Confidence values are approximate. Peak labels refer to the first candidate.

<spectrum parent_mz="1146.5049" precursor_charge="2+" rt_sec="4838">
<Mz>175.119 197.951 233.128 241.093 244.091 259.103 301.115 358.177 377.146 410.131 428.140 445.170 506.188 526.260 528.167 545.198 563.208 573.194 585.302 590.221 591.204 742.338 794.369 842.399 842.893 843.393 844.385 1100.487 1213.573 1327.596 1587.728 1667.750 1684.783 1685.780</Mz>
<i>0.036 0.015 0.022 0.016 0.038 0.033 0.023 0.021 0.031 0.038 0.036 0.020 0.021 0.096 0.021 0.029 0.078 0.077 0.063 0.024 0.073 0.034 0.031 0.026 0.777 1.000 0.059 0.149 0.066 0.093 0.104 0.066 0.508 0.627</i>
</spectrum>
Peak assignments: y1 175.119, y4 526.260, y6 742.338, y7 843.393, y9 1100.487, y10 1213.573, y11 1327.596, y13 1587.728, y13^2 794.369, y14 1684.783, y14^2 842.893, b3 259.103, b5 445.170, y14-NH3 1667.750, b3-H2O 241.093, b5-NH3 428.140, b6-H2O 590.221, b6-NH3 591.204, int(NE) 244.091, int(GNE) 301.115, int(YPP) 358.177, int(PPYNI) 585.302, y14 iso1 1685.780
Peptide: SGNEGYPPYNIEQTSETSYR (prob. 0.99)
Modified residues: none
From protein: Heat shock protein, Hsp20 family (SPO0895, Q5LV07)
Location: 28-47
Taxon: Ruegeria pomeroyi
Measured neutral mass: 2290.995 Da
Order not shown by the fragments: S1-N3, E4-G5, P8-Y9, E12-Q13, S15-E16, T17-Y19

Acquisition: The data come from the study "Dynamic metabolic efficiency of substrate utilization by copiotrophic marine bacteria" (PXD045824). The study covers Alteromonas macleodii and Ruegeria pomeroyi DSS-3. Conditions of this sample: strain: DSS-3; material: cells; medium: acetate. Proteins were cut into peptides with trypsin. For these measurements the instrument was Orbitrap Fusion.